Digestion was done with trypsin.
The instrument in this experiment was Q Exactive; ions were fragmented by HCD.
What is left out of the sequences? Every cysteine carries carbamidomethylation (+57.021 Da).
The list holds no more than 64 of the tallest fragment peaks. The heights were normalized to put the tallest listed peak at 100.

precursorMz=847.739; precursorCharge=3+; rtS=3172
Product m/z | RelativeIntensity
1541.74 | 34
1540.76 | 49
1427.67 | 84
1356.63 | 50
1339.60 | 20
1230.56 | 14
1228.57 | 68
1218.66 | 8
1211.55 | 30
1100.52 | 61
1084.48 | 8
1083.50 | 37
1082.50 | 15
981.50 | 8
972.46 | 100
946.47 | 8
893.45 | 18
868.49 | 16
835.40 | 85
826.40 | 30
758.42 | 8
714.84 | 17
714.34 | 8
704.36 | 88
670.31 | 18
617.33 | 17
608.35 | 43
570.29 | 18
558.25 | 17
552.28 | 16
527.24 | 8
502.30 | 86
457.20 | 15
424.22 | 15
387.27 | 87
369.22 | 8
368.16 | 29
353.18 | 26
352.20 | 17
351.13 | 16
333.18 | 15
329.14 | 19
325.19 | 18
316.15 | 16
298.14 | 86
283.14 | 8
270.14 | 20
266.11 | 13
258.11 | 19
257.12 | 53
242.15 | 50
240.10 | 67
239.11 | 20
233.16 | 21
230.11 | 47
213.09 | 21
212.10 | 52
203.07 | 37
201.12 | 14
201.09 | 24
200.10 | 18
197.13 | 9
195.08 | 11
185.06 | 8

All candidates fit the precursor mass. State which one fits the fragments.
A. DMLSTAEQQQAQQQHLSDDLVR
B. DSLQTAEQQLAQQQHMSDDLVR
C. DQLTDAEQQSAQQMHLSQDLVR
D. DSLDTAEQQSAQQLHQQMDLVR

B, i.e. DSLQTAEQQLAQQQHMSDDLVR.

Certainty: 99%
Explained peaks: 185.06 b2-H2O; 200.10 int(AQ); 201.09 int(AE); 201.12 int(SL); 203.07 b2; 212.10 int(QT-H2O); 230.11 int(QT); 240.10 int(EQ-H2O); 242.15 int(LQ); 257.12 int(QQ); 258.11 int(EQ); 298.14 b3-H2O; 316.15 b3; 329.14 int(AEQ); 387.27 y3; 457.20 int(AEQQ); 502.30 y4; 527.24 b5-H2O; 617.33 y5; 670.31 y11-NH3 2+; 704.36 y6; 714.34 y12 2+; 826.40 y14-NH3 2+; 835.40 y7; 972.46 y8; 1082.50 y9-H2O; 1083.50 y9-NH3; 1100.52 y9; 1211.55 y10-NH3; 1228.57 y10; 1339.60 y11-NH3; 1356.63 y11; 1427.67 y12; 1540.76 y13